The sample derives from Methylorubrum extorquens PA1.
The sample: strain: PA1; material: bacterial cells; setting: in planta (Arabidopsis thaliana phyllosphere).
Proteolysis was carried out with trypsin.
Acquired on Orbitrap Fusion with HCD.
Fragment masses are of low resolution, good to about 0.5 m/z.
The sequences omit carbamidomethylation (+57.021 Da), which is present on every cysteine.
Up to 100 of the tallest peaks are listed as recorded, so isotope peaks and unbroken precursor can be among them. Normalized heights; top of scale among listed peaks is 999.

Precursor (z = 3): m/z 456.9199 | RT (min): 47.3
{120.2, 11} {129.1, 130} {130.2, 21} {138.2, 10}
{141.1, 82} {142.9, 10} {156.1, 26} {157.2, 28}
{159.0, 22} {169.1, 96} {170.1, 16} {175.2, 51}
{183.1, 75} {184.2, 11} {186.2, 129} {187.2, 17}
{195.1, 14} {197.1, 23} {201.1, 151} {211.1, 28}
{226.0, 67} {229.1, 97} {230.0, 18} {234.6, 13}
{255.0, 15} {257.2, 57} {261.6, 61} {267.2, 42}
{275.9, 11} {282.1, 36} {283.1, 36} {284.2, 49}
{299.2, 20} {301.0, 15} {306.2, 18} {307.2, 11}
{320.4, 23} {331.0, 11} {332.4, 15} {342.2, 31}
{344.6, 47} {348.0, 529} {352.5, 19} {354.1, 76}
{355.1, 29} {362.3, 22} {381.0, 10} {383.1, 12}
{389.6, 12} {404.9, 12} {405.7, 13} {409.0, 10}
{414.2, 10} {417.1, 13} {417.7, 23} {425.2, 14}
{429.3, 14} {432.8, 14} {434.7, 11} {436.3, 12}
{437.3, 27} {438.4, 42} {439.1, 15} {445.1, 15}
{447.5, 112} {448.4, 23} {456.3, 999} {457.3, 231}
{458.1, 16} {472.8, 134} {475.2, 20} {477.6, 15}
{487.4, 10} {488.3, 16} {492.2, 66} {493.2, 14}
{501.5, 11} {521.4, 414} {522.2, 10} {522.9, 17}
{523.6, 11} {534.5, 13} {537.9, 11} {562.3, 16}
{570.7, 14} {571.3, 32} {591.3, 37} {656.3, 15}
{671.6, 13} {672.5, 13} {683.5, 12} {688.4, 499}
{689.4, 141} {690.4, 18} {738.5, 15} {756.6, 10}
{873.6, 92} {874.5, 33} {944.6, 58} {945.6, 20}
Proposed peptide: EVVPAGKPVWMR
Estimated probability: 0.99
Precursor mass error: -0.4 ppm
Share of listed intensity explained: 42%
Precursor neutral mass: 1367.738 Da
Peak identities: 348.0 y9(3+), 688.4 y5, 521.4 y9(2+), 201.1 a2, 689.4 y5 13C, 472.8 y8(2+), 229.1 b2, 873.6 y7, 492.2 y3, 944.6 y8, 175.2 y1, 591.3 y4, 874.5 y7 13C, 157.2 y1-H2O, 437.3 y7(2+), 945.6 y8 13C, 306.2 y2, 425.2 b4, 493.2 y3 13C